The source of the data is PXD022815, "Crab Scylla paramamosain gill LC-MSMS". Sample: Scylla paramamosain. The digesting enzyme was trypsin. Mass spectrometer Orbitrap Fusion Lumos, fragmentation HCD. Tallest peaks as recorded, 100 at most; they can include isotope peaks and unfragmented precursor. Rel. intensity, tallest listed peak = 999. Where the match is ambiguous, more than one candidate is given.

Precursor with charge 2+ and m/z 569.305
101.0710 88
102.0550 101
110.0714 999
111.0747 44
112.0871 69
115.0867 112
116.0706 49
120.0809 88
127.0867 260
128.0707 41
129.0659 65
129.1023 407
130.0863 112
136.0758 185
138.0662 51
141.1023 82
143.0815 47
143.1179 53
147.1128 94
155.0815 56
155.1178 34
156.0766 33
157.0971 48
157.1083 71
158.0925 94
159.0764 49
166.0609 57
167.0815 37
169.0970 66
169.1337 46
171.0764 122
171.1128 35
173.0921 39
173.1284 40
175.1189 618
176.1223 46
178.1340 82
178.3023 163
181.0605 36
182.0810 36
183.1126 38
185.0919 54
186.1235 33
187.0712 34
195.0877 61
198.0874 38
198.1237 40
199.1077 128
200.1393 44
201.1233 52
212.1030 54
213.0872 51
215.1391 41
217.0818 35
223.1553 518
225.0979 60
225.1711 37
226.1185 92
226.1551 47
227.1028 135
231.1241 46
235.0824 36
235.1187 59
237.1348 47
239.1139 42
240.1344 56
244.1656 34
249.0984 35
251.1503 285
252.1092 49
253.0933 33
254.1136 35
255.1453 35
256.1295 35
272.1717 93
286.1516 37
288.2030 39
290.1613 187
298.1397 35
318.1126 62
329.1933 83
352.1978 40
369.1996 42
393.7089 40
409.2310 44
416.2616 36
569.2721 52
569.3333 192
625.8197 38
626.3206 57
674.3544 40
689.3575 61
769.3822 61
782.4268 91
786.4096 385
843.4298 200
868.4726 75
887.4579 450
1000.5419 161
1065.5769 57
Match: HITPGSEQIR
Conf.: 99%
Modified residues: none | Molecular formula: C48H80N16O16 | Monoisotopic mass: 1136.5938 Da | From protein: Aconitate hydratase, mitochondrial (O3P69_003036, A0AAW0ULK6) | Location: 382-391 | Organism: Scylla paramamosain | Neutral mass: 1136.595 Da | Termini: one end was not made by the enzyme
Annotation:
Q immonium	101.07
E immonium	102.06
H immonium	110.07
H immonium isotope	111.07
R-NH3 immonium	112.09
y1-H2O	157.11
y1-NH3	158.09
y1	175.12
y1 isotope	176.12
a2	223.16
b2	251.15
internal-TPG	256.13
y2	288.20
b3	352.20
y7(2+)	393.71
y3	416.26
y6	689.36
y7-NH3	769.38
y7	786.41
y8	887.46
y9	1000.54